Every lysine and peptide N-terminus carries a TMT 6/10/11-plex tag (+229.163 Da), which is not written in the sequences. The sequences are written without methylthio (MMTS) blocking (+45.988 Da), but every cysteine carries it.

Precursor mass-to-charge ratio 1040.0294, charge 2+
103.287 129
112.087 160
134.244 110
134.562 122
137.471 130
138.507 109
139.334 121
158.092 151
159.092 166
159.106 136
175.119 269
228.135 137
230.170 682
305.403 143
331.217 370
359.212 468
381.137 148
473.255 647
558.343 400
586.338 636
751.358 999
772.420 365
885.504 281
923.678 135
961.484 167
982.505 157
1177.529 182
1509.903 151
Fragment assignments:
mz,ion
175.119,y1
381.137,y3
751.358,y7
359.212,b1
473.255,b2
586.338,b3
772.420,b4
885.504,b5
158.092,y1-NH3
1177.529,y11-NH3
331.217,a1
558.343,a3
228.135,internal-NL
112.087,immonium R-NH3
159.092,immonium W
230.170,whole tag
Peptide matches:
* ENLWLNLTDGSILCGR: 0.99
Mods: only the fixed ones | Error: -2.4 ppm | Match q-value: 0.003 | Source protein: ubiquitinyl hydrolase 1 (USP5, A0A5F9CQ02) | Order not shown by the fragments: N6-D9, G10-L13, C14-G15

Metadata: Species: Oryctolagus cuniculus. Recorded for this sample: strain: New Zealand White; material: left ventricular myocardium; tmt channels: daunorubicin-treated and saline control, 3 animals each. Digestion enzyme: trypsin. Fragmentation was carried out by HCD, with Q Exactive as the instrument.